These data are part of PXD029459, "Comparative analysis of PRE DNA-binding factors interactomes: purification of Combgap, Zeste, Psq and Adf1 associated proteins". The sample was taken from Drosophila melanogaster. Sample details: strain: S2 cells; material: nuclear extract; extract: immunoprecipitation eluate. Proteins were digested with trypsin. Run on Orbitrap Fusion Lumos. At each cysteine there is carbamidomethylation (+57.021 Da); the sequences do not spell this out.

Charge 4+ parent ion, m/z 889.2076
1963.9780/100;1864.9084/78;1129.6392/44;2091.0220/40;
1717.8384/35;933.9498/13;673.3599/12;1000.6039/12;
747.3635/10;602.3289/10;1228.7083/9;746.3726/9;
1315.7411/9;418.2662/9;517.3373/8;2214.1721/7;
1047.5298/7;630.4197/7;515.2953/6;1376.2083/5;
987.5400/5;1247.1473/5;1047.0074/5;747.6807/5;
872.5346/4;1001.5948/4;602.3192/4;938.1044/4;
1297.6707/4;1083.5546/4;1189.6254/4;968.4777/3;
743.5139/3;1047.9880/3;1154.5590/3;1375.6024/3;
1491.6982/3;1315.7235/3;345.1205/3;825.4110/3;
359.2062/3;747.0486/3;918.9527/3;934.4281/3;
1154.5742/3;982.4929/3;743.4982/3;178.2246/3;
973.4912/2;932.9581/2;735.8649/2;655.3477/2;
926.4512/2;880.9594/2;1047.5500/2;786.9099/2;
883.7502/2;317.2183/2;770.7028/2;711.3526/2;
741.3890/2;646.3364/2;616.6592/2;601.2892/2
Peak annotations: y3+ +GIK at 317.22, y4+ +T at 418.27, y5+ +V at 517.34, y6+ +L at 630.42, y7+ +I at 743.50, y9+ +QE at 1000.60, y10+ +E at 1129.64, y11+ +V at 1228.71, y12+ +S at 1315.74, b13++ at 646.34, b15++ +EA at 746.37, b17+ +PE at 1717.84, b18+ +F at 1864.91, b18++ at 932.96, b19+ +V at 1963.98, b19++ at 982.49, y14-H2O++ at 786.91, b19-H2O++ at 973.49, b22-H2O++ at 1154.56
Best match: GPIDTDKTAAIHAEAPEFVQM[Oxidation]SVEQEILVTGIK
ID confidence: 99%
Alternatives: n/a
PTMs: oxidation on M21
Chemical formula: C156H253N39O53S
Precursor mass error: -0.2 ppm
Explained intensity: 60%
Bonds covered: 14 of 32
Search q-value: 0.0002
Taxon: Drosophila melanogaster
Order taken from the database: G1-A13, E14-A15, P16-E17, Q20-M21, Q25-E26, G31-K33